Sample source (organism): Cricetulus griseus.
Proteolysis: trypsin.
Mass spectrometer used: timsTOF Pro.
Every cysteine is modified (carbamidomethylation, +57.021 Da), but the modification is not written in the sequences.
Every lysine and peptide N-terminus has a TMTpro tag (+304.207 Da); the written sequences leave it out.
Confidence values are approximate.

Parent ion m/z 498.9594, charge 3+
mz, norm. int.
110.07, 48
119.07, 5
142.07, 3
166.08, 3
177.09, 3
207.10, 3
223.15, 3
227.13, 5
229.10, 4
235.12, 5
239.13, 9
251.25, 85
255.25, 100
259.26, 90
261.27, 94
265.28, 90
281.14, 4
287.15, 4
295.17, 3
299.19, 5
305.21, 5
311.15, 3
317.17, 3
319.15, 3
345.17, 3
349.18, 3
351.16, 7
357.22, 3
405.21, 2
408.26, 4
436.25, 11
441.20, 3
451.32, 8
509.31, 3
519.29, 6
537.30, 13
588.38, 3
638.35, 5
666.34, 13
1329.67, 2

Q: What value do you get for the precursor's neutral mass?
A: First m/z − 1.00728, then × 3: 1493.856 Da.

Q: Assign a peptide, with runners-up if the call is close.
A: MTEIQHK (fairly high, 95%)

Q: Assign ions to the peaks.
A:
451.32	y_1
588.38	y_2
436.25	b_1
537.30	b_2
666.34	b_3
519.29	b_2-H2O
408.26	a_1
509.31	a_2
638.35	a_3
110.07	imm(H)
305.21	cleaved tag

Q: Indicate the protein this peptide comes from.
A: ATP-dependent RNA helicase (Ddx18, A0A9J7JSD0), residues 189 to 195 (other genes whose proteins hold it: 1).

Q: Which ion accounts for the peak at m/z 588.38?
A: m/z 588.38: y_2, the last 2 residues (HK), charge 1+.

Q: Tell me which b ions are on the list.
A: b1, b2 and b3.